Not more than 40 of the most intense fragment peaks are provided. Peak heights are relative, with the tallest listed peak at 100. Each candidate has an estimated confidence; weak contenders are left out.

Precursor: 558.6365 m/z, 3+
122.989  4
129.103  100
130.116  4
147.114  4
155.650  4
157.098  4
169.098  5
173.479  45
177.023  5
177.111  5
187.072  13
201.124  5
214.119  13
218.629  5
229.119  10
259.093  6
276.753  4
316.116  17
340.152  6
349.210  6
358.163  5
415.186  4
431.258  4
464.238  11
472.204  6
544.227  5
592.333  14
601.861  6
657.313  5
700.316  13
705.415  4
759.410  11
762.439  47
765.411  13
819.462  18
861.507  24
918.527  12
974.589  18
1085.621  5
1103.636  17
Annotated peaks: 147.11 (y1), 349.21 (y3), 464.24 (y4), 592.33 (y5), 705.42 (y6), 762.44 (y7), 861.51 (y8), 431.26 (y8 2+), 974.59 (y9), 1103.64 (y10), 601.86 (y11 2+), 759.41 (y14 2+), 157.10 (b1), 214.12 (b2), 472.20 (b4), 700.32 (b6), 1085.62 (y10-H2O), 129.10 (a1), 187.07 (internal GE), 201.12 (internal EV-CO), 229.12 (internal EV), 259.09 (internal EE), 316.12 (internal GEE), 340.15 (internal EEV-H2O), 358.16 (internal EEV), 415.19 (internal GEEV)
Shortlist:
- [+57.0215]-VGEEVEIVGIKDTTK (confidence 0.85)
Calculated monoisotopic mass: 1672.8883 Da
Mass error: -0.4 ppm
Share of listed intensity explained: 73%
Cleavages seen: 12 of 14
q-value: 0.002

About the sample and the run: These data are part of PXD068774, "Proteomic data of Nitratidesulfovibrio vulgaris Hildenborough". organism=Nitratidesulfovibrio vulgaris str. Hildenborough. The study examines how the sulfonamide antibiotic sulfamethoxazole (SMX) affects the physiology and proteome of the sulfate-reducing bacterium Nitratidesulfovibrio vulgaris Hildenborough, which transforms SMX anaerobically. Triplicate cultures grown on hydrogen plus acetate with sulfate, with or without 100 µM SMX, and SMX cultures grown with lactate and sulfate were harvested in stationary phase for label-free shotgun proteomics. Cell pellets freeze-thaw lysed, deoxycholate, DTT/IAA, in-solution trypsin digestion, BSA spike, C18 ziptip desalting; nanoLC C18 120-min gradient, Orbitrap Fusion positive mode, CID MS2 in ion trap, label-free. Digestion enzyme: trypsin. Instrument: Orbitrap Fusion, HCD.